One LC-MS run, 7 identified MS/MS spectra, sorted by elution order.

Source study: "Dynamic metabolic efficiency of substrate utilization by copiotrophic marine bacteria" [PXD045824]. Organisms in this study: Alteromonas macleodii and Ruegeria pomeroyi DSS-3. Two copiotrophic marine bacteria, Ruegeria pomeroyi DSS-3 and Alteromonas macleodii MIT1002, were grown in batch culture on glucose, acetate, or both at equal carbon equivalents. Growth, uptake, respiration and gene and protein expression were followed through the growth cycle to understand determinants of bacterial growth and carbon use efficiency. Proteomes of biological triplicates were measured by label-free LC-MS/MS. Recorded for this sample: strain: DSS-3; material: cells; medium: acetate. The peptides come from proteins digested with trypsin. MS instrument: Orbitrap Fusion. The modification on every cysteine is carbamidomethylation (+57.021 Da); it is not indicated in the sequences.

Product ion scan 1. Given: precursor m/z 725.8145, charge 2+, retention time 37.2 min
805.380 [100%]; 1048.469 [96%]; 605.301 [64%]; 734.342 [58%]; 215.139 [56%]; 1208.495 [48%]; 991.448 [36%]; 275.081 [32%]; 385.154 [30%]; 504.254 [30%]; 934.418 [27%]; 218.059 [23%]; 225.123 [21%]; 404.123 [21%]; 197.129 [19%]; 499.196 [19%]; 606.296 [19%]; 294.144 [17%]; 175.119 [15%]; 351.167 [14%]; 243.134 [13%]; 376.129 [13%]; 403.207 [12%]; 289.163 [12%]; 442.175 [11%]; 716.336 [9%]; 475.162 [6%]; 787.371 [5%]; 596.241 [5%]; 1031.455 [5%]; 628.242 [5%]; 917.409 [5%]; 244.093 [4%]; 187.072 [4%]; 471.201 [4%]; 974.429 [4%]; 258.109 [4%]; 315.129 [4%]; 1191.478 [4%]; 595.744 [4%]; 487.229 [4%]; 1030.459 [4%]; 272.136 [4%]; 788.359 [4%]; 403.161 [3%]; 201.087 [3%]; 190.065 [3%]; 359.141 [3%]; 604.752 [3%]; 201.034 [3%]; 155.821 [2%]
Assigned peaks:
y1: 175.119
internal-GE: 187.072
internal-CG-28: 190.065
internal-EA: 201.087
a2: 215.139
internal-CG: 218.059
b2-18: 225.123
b2: 243.134
internal-GGE: 244.093
internal-GEA: 258.109
y2-17: 272.136
internal-CGG: 275.081
y2: 289.163
internal-GGEA: 315.129
b3-18: 385.154
b3: 403.161
y3: 403.207
internal-CGGE: 404.123
b4-18: 442.175
y4-17: 487.229
b5-18: 499.196
y4: 504.254
y11-18(2+): 595.744
y11-17(2+): 596.241
y11(2+): 604.752
y5: 605.301
b6-18: 628.242
y6-18: 716.336
y6: 734.342
y7-18: 787.371
y7-17: 788.359
y7: 805.380
y8-17: 917.409
y8: 934.418
y9-17: 974.429
y9: 991.448
y10-18: 1030.459
y10-18 isotope: 1031.455
y10: 1048.469
y11-17: 1191.478
y11: 1208.495
Candidate sequences: {"ELCGGEAETTNNR": 0.99}
PTMs: only the fixed ones; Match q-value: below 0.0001

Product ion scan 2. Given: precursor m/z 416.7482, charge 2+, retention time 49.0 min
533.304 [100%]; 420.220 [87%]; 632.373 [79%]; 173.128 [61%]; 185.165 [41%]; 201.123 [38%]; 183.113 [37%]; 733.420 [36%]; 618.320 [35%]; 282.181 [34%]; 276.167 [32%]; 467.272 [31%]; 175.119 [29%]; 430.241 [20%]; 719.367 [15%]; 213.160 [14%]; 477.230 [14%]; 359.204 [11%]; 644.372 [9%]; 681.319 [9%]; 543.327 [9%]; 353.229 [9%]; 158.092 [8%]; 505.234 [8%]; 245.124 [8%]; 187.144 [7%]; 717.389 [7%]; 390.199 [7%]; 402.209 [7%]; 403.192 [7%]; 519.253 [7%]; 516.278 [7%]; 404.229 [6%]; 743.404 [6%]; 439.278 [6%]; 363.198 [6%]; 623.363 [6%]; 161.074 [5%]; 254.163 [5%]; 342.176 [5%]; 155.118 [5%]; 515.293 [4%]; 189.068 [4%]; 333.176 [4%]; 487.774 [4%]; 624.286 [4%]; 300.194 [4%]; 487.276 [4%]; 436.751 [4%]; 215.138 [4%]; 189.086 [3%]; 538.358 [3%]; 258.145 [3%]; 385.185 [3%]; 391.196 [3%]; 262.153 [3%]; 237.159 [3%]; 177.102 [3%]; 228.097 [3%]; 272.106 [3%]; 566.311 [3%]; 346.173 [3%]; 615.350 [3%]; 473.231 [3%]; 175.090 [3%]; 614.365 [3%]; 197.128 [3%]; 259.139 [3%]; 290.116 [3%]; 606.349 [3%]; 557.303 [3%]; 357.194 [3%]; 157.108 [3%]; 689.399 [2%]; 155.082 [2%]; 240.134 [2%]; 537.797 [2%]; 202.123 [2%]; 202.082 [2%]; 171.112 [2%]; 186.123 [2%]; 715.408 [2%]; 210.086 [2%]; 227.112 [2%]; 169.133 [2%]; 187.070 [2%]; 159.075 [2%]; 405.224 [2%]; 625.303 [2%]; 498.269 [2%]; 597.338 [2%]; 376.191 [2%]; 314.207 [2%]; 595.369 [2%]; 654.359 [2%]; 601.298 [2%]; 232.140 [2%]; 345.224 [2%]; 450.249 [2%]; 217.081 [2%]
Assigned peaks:
y1-18: 157.108
y1-17: 158.092
internal-GT: 159.075
internal-LG: 171.112
a2: 173.128
y1: 175.119
b2-18: 183.113
internal-VL-28: 185.165
internal-TS: 189.086
b2: 201.123
internal-VL: 213.160
y2-17: 245.124
y2: 262.153
b3-18: 282.181
b3: 300.194
internal-TVL: 314.207
y3-17: 346.173
y3: 363.198
y4-18: 402.209
y4-17: 403.192
y4: 420.220
y5-18: 515.293
y5-17: 516.278
y5: 533.304
y6-18: 614.365
y6-17: 615.350
y6: 632.373
y7-18: 715.408
y7: 733.420
Candidate sequences: {"VTVLGTSR": 0.99}
PTMs: none; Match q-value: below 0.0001
Probable co-eluting peptide: RPVNVGFSGGEK/3 at m/z 416.22, with b2 254.163, y3 333.176, b3 353.229, y4 390.199, b4 467.272, y5 477.230, b6 623.363, y7 681.319

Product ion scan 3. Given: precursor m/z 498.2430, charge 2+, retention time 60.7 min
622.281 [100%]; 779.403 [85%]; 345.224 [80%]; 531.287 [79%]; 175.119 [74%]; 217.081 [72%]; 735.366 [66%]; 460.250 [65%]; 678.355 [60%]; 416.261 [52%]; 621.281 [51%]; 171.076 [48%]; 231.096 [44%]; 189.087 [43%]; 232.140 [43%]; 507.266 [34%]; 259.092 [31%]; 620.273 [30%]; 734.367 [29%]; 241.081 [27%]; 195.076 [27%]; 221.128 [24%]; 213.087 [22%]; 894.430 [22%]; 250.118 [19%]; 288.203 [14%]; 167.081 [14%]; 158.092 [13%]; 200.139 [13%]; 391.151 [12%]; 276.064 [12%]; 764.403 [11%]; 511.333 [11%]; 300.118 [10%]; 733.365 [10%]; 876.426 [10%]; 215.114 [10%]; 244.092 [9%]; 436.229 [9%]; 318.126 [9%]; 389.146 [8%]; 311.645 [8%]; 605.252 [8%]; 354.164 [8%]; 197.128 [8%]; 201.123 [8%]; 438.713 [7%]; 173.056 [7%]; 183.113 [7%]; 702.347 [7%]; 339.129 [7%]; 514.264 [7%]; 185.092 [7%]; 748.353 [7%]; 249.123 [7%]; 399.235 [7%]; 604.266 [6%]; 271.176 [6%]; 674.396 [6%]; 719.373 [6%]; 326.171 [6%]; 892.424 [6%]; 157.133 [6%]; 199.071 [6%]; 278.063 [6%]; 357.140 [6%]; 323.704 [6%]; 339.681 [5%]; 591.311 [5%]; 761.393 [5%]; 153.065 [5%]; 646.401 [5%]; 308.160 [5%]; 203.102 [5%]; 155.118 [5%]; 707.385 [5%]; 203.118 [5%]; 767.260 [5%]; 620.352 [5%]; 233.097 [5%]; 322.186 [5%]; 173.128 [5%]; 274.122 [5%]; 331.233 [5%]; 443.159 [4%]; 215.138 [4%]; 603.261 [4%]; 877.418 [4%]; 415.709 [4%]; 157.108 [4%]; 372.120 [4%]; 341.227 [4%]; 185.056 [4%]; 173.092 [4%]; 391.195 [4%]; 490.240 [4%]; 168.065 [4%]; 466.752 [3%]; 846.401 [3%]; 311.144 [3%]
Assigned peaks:
y1-18: 157.108
y1-17: 158.092
y1: 175.119
a2: 189.087
b2-18: 199.071
b2: 217.081
y2-17: 271.176
y2: 288.203
b3-18: 300.118
b3: 318.126
y5(2+): 339.681
y3-17: 399.235
y3: 416.261
y7-18(2+): 438.713
y4-17: 514.264
y4: 531.287
y5: 678.355
y6-18: 761.393
y6: 779.403
y7-18: 876.426
y7: 894.430
Candidate sequences: {"TDTFDQIR": 0.99}
PTMs: none; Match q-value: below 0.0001

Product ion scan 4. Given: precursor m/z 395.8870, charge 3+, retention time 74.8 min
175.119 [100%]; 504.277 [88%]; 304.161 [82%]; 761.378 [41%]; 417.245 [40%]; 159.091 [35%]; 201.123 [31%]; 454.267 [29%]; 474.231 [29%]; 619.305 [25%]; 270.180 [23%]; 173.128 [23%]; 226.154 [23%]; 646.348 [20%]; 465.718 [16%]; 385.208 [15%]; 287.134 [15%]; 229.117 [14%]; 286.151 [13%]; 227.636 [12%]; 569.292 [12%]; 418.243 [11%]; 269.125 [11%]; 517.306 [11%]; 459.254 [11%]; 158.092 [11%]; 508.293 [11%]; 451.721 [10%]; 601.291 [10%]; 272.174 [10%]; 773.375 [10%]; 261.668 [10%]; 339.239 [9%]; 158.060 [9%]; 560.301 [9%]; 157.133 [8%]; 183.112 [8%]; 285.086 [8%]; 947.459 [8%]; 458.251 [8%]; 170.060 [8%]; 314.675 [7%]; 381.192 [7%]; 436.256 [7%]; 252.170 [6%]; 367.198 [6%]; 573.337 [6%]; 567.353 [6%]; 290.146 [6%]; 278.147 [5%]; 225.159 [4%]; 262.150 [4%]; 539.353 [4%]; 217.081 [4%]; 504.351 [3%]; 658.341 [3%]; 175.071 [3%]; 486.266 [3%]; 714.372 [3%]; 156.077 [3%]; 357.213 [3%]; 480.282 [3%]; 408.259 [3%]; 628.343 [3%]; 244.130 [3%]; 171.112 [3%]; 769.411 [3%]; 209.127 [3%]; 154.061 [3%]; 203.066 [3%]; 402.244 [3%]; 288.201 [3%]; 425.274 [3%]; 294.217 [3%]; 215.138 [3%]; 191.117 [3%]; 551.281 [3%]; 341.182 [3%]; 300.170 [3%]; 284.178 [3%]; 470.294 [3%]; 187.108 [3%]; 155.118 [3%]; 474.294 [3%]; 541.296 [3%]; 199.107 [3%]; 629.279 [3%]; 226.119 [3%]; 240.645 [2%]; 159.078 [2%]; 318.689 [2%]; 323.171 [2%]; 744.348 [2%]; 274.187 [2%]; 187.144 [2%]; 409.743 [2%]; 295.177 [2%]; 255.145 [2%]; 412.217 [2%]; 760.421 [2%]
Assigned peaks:
y1-17: 158.092
internal-SI-28: 173.128
internal-DS-28: 175.071
y1: 175.119
internal-SI-18: 183.112
internal-SI: 201.123
internal-DS: 203.066
y3(2+): 209.127
b2: 226.154
b4(2+): 227.636
internal-LD: 229.117
y4-17(2+): 244.130
b5(2+): 284.178
y2-18: 286.151
y2-17: 287.134
y2: 304.161
b3: 339.239
internal-KLD: 357.213
b7(2+): 385.208
y3: 417.245
b4-18: 436.256
b4: 454.267
internal-KLDL: 470.294
y4-18: 486.266
y4: 504.277
a5: 539.353
b5: 567.353
y5-18: 601.291
y5: 619.305
y6-18: 714.372
b7: 769.411
Candidate sequences: {"PKLDLDSIER": 0.99}
PTMs: none; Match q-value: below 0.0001
Probable co-eluting peptide: GAIWDEVKDR/3 at m/z 396.87, with y2 290.146, y3 418.243, y4 517.306, y5 646.348, y6 761.378, y7 947.459

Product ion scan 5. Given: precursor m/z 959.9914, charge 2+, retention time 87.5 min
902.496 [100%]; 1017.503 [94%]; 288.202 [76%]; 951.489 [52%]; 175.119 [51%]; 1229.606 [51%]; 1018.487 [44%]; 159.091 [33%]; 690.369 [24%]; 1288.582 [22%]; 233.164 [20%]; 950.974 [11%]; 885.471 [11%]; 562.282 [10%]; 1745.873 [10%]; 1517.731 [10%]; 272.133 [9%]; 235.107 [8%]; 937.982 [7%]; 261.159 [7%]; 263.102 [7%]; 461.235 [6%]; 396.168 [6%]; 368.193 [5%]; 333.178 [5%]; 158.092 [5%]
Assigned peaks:
y1-17: 158.092
Imm-W: 159.091
y1: 175.119
a2: 233.164
b2: 261.159
y2-17: 272.133
b5: 690.369
y8-17: 885.471
y8: 902.496
precursor-18(2+): 950.974
y11: 1229.606
b13: 1517.731
Candidate sequences: {"IFWSRPDDQSATIINR": 0.90}
PTMs: none; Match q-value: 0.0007

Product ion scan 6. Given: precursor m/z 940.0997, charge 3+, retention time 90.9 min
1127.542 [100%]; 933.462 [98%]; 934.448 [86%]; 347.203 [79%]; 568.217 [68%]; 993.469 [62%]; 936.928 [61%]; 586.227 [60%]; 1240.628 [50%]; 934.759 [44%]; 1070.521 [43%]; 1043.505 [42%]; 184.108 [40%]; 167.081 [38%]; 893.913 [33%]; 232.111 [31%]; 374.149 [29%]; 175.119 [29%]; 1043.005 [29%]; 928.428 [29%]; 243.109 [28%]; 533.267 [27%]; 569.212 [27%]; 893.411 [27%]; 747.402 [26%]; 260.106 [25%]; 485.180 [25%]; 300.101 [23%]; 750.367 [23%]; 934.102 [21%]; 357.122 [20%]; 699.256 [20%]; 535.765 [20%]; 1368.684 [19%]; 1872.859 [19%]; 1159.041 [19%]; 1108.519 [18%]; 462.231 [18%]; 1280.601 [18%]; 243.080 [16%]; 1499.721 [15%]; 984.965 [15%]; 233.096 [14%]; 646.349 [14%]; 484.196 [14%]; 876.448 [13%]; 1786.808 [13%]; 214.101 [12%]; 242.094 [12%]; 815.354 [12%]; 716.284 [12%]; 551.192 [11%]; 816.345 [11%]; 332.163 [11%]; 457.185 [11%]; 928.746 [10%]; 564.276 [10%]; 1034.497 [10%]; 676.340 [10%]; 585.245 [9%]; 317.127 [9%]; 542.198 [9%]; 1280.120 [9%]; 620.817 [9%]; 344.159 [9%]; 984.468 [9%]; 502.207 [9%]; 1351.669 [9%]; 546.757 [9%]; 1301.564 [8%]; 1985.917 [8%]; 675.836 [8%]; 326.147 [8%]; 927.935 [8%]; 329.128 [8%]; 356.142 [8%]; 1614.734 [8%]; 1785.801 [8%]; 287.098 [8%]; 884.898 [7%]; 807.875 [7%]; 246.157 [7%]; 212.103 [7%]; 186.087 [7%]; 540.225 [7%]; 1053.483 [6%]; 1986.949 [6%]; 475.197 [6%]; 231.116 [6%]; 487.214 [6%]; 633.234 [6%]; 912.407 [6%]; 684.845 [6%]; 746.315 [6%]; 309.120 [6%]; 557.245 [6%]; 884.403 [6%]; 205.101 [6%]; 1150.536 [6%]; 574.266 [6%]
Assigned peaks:
y1: 175.119
internal-GQ: 186.087
internal-TM-28: 205.101
internal-MV: 231.116
a2: 232.111
internal-TM: 233.096
b2-18: 242.094
b2-17: 243.080
internal-GGQ: 243.109
y2: 246.157
b2: 260.106
internal-GND: 287.098
b3-17: 300.101
b3: 317.127
internal-TMV: 332.163
internal-GGQT: 344.159
y3: 347.203
b4-18: 356.142
b4-17: 357.122
b4: 374.149
y4: 462.231
b5-18: 484.196
b5-17: 485.180
b5: 502.207
y5: 533.267
y10(2+): 535.765
y11(2+): 564.276
b6-18: 585.245
b6-17: 586.227
y12(2+): 620.817
y6: 646.349
y13-18(2+): 675.836
y13-18(2+) isotope: 676.340
y13(2+): 684.845
b7-18: 716.284
y7: 747.402
y14(2+): 750.367
y15(2+): 807.875
b8-18: 815.354
y8: 876.448
y17-18(2+): 884.403
y17-17(2+): 884.898
y17(2+): 893.411
y17(2+) isotope: 893.913
b9-18: 928.428
y9: 933.462
precursor-18(3+): 934.102
y18(2+): 936.928
y19-18(2+): 984.468
y19-17(2+): 984.965
y19(2+): 993.469
y20-17(2+): 1034.497
y20(2+): 1043.005
y20(2+) isotope: 1043.505
y10: 1070.521
y21(2+): 1108.519
y11: 1127.542
y22-17(2+): 1150.536
y22(2+): 1159.041
y12: 1240.628
b13-18: 1301.564
y13-17: 1351.669
y13: 1368.684
y14: 1499.721
y17: 1785.801
y17 isotope: 1786.808
y18: 1872.859
y19: 1985.917
Candidate sequences: {"QMGGQTMVLSGNDMQLGHGETIADTAR": 0.99}
PTMs: none; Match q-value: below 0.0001

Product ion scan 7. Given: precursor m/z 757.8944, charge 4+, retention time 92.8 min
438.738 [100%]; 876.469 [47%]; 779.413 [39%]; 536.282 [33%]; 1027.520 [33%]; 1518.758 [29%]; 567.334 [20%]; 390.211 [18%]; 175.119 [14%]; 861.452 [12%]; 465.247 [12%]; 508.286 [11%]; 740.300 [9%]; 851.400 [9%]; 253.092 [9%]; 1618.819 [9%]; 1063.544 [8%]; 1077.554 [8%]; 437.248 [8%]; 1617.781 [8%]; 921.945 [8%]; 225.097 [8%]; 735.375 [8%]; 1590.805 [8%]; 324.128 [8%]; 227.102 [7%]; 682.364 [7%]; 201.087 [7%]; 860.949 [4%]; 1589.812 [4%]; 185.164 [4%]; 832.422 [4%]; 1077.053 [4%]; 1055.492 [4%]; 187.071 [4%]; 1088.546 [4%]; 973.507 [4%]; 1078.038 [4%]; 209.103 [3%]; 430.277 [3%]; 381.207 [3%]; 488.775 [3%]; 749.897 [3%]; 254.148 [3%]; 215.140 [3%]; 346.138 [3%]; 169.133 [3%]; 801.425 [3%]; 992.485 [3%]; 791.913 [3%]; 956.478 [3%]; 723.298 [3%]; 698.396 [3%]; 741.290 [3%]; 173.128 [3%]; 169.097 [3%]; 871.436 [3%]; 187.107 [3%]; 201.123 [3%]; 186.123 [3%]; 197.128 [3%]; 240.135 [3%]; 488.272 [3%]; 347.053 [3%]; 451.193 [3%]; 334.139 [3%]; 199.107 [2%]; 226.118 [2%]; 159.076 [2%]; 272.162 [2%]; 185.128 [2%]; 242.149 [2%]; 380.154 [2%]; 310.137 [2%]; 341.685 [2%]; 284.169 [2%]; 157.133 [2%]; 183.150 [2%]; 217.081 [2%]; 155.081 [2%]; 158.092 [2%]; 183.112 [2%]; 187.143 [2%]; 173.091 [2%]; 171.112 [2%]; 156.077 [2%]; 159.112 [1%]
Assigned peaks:
internal-AL-28: 157.133
y1-17: 158.092
internal-TG: 159.076
internal-AP: 169.097
internal-VP-28: 169.133
internal-PT-28: 171.112
y1: 175.119
internal-AL: 185.128
a2: 185.164
internal-AD: 187.071
internal-TL-28: 187.143
internal-VP: 197.128
internal-PT: 199.107
internal-HA: 209.103
internal-TL: 215.140
internal-DH-28: 225.097
internal-PE: 227.102
internal-DH: 253.092
y5(2+): 284.169
internal-PPD: 310.137
internal-DHA: 324.128
internal-FAD: 334.139
y6(2+): 341.685
y7-18(2+): 381.207
y7(2+): 390.211
y4: 430.277
a4: 437.248
y8(2+): 438.738
b4: 465.247
y9(2+): 488.272
y9(2+) isotope: 488.775
a5: 508.286
b5: 536.282
y5: 567.334
y6: 682.364
y7: 779.413
y15-18(2+): 801.425
b16(2+): 860.949
y8: 876.469
b19(2+): 1027.520
b20(2+): 1077.053
b20(2+) isotope: 1077.554
b15-18: 1589.812
b15-18 isotope: 1590.805
Candidate sequences: {"IVDHAPETGAYVRPTLFADVPPDHALAR": 0.90}
PTMs: none; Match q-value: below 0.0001